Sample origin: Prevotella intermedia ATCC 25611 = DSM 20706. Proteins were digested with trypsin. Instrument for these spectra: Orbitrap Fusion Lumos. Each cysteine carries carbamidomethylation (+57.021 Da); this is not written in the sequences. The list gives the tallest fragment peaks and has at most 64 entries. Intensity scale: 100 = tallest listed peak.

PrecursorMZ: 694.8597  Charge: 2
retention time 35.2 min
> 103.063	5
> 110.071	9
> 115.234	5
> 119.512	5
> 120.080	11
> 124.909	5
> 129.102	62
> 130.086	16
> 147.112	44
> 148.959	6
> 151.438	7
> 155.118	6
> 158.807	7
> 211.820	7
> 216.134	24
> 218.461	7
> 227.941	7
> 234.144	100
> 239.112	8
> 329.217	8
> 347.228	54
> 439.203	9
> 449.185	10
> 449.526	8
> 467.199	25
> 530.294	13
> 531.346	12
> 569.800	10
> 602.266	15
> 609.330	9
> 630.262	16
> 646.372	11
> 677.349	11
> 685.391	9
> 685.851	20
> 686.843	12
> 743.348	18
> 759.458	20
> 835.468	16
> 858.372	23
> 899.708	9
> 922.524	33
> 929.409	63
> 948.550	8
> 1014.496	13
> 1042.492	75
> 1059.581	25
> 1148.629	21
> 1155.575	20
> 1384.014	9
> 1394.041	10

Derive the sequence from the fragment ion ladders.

Converting the precursor at m/z 694.8597 (2+) to neutral mass gives 1387.705 Da.

y ladder, read from the C-terminal end, beginning with water plus a proton (19.018):
y1 147.112: +128.094 = K
y2 234.144: +87.032 = S
y3 347.228: +113.084 = L/I
y5 531.346: +184.118 = a gap (could be A + L/I, in either order)
y6 646.372: +115.026 = D
y7 759.458: +113.086 = L/I
y8 922.524: +163.066 = Y
y9 1059.581: +137.057 = H
Gap from the last y ion to MH+: 329.13 = a stretch that the mass alone does not identify

b series | from N-terminus | start H+ (1.007):
b(n) 467.199: +466.192 = a stretch that the mass alone does not identify
b(n) 630.262: +163.063 = Y
b(n) 743.348: +113.086 = L/I
b(n) 858.372: +115.024 = D
b(n) 929.409: +71.037 = A
b(n) 1042.492: +113.083 = L/I
b(n) 1155.575: +113.083 = L/I
Final b -> MH+ less water: 215.13 = a gap (could be K + S, in either order)

Reading, N- to C-terminus: [329.13]HYLDALLSK (unresolved stretches are given as masses). Read L as L or I.

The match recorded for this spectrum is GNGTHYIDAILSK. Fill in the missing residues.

329.13 = GNGT (calculated 329.134)
The whole peptide comes to 1387.710 Da, against 1387.705 measured.

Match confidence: almost certain, 99%
Annotated peaks:
immonium H 110.071
y1-H2O 129.102
y1-NH3 130.086
y1 147.112
y2-H2O 216.134
y2 234.144
internal-TH 239.112
y3-H2O 329.217
y3 347.228
a5 439.203
b5-H2O 449.185
b5 467.199
y9++ 530.294
y5 531.346
a6 602.266
y11++ 609.330
b6 630.262
y6 646.372
p-H2O++ 685.851
b7 743.348
y7 759.458
b8 858.372
y8 922.524
b9 929.409
a10 1014.496
b10 1042.492
y9 1059.581
b11 1155.575